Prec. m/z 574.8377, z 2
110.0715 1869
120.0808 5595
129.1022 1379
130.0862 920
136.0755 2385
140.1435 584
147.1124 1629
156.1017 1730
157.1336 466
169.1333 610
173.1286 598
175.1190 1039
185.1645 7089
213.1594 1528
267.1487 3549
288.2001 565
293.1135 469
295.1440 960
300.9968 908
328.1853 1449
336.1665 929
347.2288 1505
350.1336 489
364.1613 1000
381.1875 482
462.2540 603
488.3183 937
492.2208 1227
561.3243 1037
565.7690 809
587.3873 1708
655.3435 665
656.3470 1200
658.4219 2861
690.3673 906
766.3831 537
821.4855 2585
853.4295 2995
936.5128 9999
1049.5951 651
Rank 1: VIDYAVK[+72.0211]IR (confidence 90%)
PTMs: lactylation on K7
Chemical formula: C53H89N13O15
Precursor error: +0.6 ppm
Backbone bonds with an ion: 8 of 8
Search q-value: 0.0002
Protein: Electron transfer flavoprotein subunit beta (LOC113210262, A0A6J1SST6)
Residues: 11-19
Neutral mass: 1147.661 Da
Residues whose order the peaks leave open: none
Identified fragments:
136.0755 → immonium Y
175.1190 → y1
185.1645 → a2
213.1594 → b2
288.2001 → y2
328.1853 → b3
350.1336 → DYA internal
488.3183 → y3
587.3873 → y4
658.4219 → y5
821.4855 → y6
936.5128 → y7
1049.5951 → y8

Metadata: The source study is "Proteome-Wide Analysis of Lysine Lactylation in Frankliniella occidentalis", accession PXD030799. Taxonomy: Frankliniella sp. BIOUG14947-G11. The sample: material: whole insect; extract: anti-lactyllysine immunoaffinity enrichment. Proteolytic enzyme: trypsin. Data were collected with HCD fragmentation on Q Exactive HF.